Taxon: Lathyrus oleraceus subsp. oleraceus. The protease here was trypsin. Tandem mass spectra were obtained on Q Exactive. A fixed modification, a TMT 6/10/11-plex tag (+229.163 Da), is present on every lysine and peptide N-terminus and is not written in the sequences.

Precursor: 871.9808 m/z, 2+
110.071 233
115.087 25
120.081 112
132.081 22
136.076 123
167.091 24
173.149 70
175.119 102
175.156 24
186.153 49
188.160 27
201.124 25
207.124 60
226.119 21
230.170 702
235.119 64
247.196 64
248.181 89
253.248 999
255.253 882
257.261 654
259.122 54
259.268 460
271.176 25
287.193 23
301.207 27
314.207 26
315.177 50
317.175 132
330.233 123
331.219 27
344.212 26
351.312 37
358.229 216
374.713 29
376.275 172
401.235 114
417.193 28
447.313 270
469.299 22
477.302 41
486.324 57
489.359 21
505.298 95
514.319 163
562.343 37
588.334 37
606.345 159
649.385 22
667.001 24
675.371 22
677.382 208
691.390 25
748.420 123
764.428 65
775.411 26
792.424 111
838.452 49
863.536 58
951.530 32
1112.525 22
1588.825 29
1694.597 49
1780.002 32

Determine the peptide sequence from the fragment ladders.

At charge 2+, a precursor m/z of 871.9808 gives a neutral mass of 1741.947 Da.

From the C-terminus, the y series, with water plus one proton (19.018) as its origin:
y1 376.275: +357.257 = K(+229.16)
y2 447.313: +71.038 = A
y3 562.343: +115.030 = D
y5 838.452: +276.109 = a gap consistent with E + F
y6 951.530: +113.078 = L/I
Remainder from the last y ion to MH+: 791.42 = an open gap

Stepping through the b ions from the N-terminus, beginning from a proton (1.007):
b1 358.229: +357.222 = Q with the terminal +229.16
b2 505.298: +147.069 = F
b3 606.345: +101.047 = T
b4 792.424: +186.079 = W

Putting the steps together: QFTWL{276.109}DAK. This is not a full sequence. L = Leu or Ile.

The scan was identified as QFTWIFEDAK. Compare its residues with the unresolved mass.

276.109: FE, 276.111 by calculation
The peptide's calculated mass is 1741.945 Da.

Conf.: 99%
Peak annotations: 120.081 is F immonium; 230.170 is whole tag; 330.233 is a1; 358.229 is b1; 376.275 is y1; 447.313 is y2; 477.302 is a2; 505.298 is b2; 562.343 is y3; 588.334 is b3-H2O; 606.345 is b3; 764.428 is a4; 792.424 is b4; 838.452 is y5; 951.530 is y6